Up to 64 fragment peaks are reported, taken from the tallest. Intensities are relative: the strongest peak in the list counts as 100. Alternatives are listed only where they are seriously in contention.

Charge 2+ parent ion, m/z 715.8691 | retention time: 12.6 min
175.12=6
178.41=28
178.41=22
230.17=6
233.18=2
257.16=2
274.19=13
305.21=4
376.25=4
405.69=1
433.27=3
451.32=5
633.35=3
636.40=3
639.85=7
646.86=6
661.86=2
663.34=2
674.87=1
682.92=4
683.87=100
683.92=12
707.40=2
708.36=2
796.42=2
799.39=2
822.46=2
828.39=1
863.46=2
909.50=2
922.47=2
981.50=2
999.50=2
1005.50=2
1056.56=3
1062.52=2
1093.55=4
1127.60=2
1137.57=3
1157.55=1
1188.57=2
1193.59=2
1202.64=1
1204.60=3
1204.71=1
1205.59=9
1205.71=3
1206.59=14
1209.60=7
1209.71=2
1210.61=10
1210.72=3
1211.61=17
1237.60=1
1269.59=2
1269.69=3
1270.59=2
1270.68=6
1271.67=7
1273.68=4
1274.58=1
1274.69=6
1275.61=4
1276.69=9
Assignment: [TMTpro]-GM[Oxidation]MSTVTEVR
Estimated confidence: 0.85
Other possibilities: [TMTpro]-GMM[Oxidation]STVTEVR [0.05]
These differ only in where the modification sits.
Mods: a TMTpro tag on the N-terminus and oxidation on M2 | Molecular formula: C52[13C]7H104N14[15N]2O20S2 | Theoretical neutral mass: 1429.7230 Da | Precursor mass error: +0.5 ppm | Share of listed intensity explained: 35% | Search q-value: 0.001
Peaks accounted for (first sequence): 175.12 y1; 274.19 y2; 922.47 y8; 828.39 b5; 1157.55 b8; 257.16 y2-NH3; 1005.50 y9-CH4SO; 663.34 b4-CH4SO; 863.46 b6-CH4SO; 1093.55 b8-CH4SO; 683.87 prec-CH4SO(2+); 305.21 whole tag

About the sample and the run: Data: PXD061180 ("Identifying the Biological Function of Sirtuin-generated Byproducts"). Species sampled: Homo sapiens. Sample details: strain: HCT116; material: cell lysate; extract: soluble fraction after 48-58 °C heat gradient; multiplexed treatments: water control, O-acetyl-ADP-ribose, ADP-ribose, nicotinamide, NAD, AMP (1 mM each). Protease for the digest: trypsin. Instrument = Orbitrap Fusion Lumos; fragmentation = HCD.